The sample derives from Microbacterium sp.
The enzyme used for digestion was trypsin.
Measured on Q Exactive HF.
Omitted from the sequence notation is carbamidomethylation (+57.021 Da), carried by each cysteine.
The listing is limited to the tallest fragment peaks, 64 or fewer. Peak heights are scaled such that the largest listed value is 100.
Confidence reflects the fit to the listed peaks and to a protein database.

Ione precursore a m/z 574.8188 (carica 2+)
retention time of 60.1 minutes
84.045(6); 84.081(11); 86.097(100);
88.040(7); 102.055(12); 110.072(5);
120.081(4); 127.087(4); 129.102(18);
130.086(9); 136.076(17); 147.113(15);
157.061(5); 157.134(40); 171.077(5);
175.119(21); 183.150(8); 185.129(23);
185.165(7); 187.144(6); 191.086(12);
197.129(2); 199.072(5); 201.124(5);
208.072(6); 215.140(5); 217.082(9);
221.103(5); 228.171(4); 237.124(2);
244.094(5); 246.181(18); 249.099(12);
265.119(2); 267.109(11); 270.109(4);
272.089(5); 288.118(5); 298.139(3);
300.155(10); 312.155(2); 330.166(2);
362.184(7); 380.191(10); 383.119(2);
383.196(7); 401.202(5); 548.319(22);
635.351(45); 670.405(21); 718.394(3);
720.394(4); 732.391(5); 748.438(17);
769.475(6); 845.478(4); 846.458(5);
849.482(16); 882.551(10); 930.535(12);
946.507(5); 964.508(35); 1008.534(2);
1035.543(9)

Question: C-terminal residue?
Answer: R, arginine.

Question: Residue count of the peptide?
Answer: The peptide has 10 residues.

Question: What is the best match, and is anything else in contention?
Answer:
1. LADTLSPYLR (99%)

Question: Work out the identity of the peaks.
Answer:
- imm L/I, 86.097
- imm D, 88.040
- imm Y, 136.076
- a(2), 157.134
- y(1), 175.119
- b(2), 185.129
- internal TL-CO, 187.144
- internal TL-H2O, 197.129
- internal DT-H2O, 199.072
- internal LS, 201.124
- internal TL, 215.140
- internal DT, 217.082
- internal ADT-H2O, 270.109
- internal ADT, 288.118
- b(3), 300.155
- internal DTL-H2O, 312.155
- internal DTL, 330.166
- b(4)-H2O, 383.196
- b(4), 401.202
- y(4), 548.319
- y(5), 635.351
- y(6), 748.438
- y(7), 849.482
- y(8)-H2O, 946.507
- y(8), 964.508
- y(9), 1035.543
Probable second peptide in the scan: EHLVPWVLR [z=2] - b(2) 267.109, b(3) 380.191, y(5) 670.405, y(6) 769.475, y(7) 882.551